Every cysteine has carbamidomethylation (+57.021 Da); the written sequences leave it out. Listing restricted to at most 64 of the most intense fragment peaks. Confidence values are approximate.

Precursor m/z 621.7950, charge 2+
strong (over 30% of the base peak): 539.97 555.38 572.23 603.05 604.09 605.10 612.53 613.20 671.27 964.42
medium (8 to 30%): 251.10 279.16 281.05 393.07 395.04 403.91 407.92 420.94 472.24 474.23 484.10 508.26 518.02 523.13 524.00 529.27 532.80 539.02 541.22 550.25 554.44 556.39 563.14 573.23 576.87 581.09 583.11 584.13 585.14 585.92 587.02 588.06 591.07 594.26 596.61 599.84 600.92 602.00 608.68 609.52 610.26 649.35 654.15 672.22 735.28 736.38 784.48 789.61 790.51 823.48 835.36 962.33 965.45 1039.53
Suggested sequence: MFEDAVDLFR
Confidence: 0.98
Theoretical neutral mass: 1241.5751 Da
Mass error: +0.3 ppm
Backbone bonds with an ion: 5 of 9
Neutral mass: 1241.575 Da
Order not shown by the fragments: M1-F2, D7-R10
Fragment assignments: 612.53 is prec-H2O 2+, 964.42 is y8, 965.45 is y8 iso1, 550.25 is y4, 649.35 is y5, 835.36 is y7, 251.10 is a2, 594.26 is b5, 523.13 is b4, 279.16 is b2, 407.92 is b3

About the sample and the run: The digest was prepared with trypsin. Fragmentation = CID. Low-resolution MS/MS; allow 0.5 m/z on fragment masses.